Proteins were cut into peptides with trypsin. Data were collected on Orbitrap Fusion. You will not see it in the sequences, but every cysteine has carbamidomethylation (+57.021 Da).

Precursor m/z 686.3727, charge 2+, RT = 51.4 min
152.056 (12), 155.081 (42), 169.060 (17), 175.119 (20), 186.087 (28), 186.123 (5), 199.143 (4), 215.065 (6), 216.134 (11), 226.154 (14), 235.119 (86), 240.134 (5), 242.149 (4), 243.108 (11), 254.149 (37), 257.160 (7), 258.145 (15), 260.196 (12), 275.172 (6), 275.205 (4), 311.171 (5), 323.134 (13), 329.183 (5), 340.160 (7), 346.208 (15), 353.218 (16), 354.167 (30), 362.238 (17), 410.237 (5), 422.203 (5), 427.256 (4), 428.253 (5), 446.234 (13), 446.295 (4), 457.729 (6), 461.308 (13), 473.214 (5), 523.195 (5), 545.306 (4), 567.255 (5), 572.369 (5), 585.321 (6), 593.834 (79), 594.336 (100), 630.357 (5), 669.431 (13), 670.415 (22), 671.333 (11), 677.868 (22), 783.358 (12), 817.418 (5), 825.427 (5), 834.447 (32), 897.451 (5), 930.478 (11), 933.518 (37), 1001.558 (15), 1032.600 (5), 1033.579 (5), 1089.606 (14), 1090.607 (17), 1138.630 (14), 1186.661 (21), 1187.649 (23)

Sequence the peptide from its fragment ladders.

In neutral form, the 2+ precursor at m/z 686.3727 has a mass of 1370.731 Da.

y series, C-terminal end first, starting from the mass of water plus a proton (19.018):
y2 275.205: +256.187 = a gap consistent with K + K
y3 362.238: +87.033 = S
y4 461.308: +99.070 = V
y 834.447: +373.139 = unidentified residues
y 933.518: +99.071 = V
y 1089.606: +156.088 = a gap (could be R, or G + V, in either order)
y 1186.661: +97.055 = P
MH+ exceeds the last y ion by 185.08, corresponding to a gap (could be A + N, or G + Q, in either order)

Series: b; read from: N-terminus; start: a proton (1.007):
b2 186.087: +185.080 = a gap (could be A + N, or G + Q, in either order)
b4 340.160: +154.073 = a gap (could be G + P, in either order)

The complement of y 1089.606 lies 57.02 from b 340.160: G
The complement of y 933.518 lies 99.07 from b 340.160: V

Partial sequence: [185.080]PGVV[373.139]VS[256.187].

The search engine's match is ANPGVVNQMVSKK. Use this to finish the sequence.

AN accounts for the 185.080 gap (calc. 185.080).
NQM accounts for the 373.139 gap (calc. 373.142).
KK accounts for the 256.187 gap (calc. 256.190).
Calculated mass 1370.734 Da; observed 1370.731 Da.

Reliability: 99%
Fragment matches: 594.336 is y11++ isotope; 593.834 is y11++; 254.149 is int PGV; 933.518 is y8+; 834.447 is y7+; 186.087 is b2+; 1186.661 is y11+; 362.238 is y3+; 1090.607 is y10+ isotope; 169.060 is b2-NH3+; 353.218 is int PGVV; 1089.606 is y10+; 461.308 is y4+; 323.134 is b4-NH3+; 340.160 is b4+; 585.321 is y11-NH3++; 422.203 is b5-NH3+; 817.418 is y7-NH3+; 473.214 is int VNQM; 275.205 is y2+; 545.306 is y10++